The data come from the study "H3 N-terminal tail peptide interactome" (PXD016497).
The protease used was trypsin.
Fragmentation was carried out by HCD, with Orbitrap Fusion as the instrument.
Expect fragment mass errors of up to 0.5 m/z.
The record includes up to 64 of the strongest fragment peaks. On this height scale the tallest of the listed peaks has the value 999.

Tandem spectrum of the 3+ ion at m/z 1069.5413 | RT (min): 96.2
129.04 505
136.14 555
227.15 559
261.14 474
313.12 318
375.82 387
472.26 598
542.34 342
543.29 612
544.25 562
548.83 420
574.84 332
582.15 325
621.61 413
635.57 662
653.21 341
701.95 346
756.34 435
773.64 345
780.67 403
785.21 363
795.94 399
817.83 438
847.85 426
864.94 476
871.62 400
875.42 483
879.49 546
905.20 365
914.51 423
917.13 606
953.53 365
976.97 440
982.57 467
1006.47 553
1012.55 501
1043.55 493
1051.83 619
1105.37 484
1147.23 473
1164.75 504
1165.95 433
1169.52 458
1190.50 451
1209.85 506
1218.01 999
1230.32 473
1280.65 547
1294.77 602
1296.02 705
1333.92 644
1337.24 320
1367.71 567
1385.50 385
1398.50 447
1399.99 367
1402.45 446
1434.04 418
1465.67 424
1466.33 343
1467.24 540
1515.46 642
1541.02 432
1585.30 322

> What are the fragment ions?
y1-H2O+ (129.04), imm(Y) (136.14), y4+ or b4+ (472.26), y5+ (543.29), b7+ (879.49), y18++ (1051.83), b9+ (1105.37), y20++ (1164.75), b20++ (1209.85), y22++ (1294.77), y12+ (1402.45), b25++ (1466.33)

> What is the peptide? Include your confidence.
{"KDEVFPYPEISKEELEEINQFVAPVEK": "almost certain, 99%"}

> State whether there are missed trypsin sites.
Yes; the enzyme missed 2, after K1 and K12.

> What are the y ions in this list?
y5, y12, y18, y20 and y22.